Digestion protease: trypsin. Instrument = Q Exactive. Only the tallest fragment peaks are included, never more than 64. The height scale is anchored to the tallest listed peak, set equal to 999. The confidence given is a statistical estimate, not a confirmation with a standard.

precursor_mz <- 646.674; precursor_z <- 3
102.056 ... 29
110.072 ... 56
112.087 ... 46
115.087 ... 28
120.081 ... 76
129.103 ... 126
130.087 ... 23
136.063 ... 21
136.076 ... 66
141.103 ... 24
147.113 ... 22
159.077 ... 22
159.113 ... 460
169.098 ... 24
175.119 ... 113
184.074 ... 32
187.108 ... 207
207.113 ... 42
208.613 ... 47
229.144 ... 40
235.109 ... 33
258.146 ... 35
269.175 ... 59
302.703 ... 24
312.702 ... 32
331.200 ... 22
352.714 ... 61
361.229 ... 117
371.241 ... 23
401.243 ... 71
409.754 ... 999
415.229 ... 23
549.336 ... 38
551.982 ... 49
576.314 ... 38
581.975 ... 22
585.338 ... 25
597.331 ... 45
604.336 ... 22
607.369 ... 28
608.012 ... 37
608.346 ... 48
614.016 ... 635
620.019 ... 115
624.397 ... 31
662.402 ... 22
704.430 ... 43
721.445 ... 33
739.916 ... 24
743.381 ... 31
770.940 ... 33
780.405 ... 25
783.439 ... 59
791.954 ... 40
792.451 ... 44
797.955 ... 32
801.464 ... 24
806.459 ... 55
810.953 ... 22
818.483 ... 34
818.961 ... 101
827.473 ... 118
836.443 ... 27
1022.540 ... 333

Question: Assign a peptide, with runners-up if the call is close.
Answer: SVASQNRPVT[+79.9663]PPPRVPR
Probability: 0.99

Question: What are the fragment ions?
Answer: 409.75 y(7)^2 | 614.02 prec-H3PO4^3 | 159.11 a(2) | 1022.54 b(10)-H3PO4 | 187.11 b(2) | 827.47 y(15)-H3PO4^2 | 361.23 y(6)^2 | 175.12 y(1) | 401.24 y(7)-NH3^2 | 352.71 y(6)-NH3^2 | 112.09 Imm-R-NH3 | 792.45 y(14)-H3PO4^2 13C | 704.43 y(6)-NH3 | 791.95 y(14)-H3PO4^2 | 549.34 y(10)-H3PO4^2 | 258.15 b(3) | 721.45 y(6) | 312.70 y(5)^2 | 624.40 y(5) | 743.38 b(7) | 607.37 y(5)-NH3 | 801.46 y(7)-NH3 | 169.10 b(2)-H2O | 371.24 y(3) | 159.08 int AS